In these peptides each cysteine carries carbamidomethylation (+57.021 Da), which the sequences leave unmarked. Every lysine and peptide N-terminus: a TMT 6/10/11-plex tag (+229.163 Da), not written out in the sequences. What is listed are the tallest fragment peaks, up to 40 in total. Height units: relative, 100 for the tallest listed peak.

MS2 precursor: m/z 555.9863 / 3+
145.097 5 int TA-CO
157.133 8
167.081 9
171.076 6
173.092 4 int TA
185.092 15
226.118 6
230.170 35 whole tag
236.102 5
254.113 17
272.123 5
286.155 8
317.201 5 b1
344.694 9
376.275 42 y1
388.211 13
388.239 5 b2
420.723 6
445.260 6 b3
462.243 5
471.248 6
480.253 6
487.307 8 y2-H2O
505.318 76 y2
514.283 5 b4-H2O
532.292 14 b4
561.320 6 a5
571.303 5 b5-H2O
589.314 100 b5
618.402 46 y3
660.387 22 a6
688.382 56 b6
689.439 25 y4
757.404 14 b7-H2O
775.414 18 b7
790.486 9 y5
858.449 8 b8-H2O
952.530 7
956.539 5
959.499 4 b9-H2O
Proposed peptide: SAGSGVSTTAIEK
Certainty: almost certain, 99%
PTMs: only the fixed ones; Formula: C65[13C]8H126N16[15N]2O25; Calculated monoisotopic mass: 1664.9351 Da; Matched intensity: 79%; Bonds covered: 12 of 12; Source protein: Short stop, isoform H (shot, A1Z9J3); Protein positions: 6512-6524; Precursor neutral mass: 1664.937 Da; Order not shown by the fragments: none

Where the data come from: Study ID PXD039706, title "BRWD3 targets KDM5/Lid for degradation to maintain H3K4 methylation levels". Origin (species): Drosophila melanogaster. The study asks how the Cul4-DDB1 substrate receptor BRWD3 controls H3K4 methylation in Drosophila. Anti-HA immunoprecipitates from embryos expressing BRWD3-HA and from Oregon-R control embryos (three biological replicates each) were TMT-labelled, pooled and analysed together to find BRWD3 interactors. 18-24 h embryos lysed in NP40 buffer; anti-HA magnetic bead IP; methanol/chloroform precipitation, trypsin digestion, TMT10plex labelling, pooled; MudPIT (C18/SCX) nanoLC-MS/MS with data-dependent HCD on Orbitrap. The sample: material: embryos; time: 18-24 h after egg laying; extract: anti-HA immunoprecipitation; mixed conditions: BRWD3-HA IP and Oregon-R control IP, 3 replicates each. Proteins were digested with trypsin. Instrument: Orbitrap Fusion; fragmentation: HCD.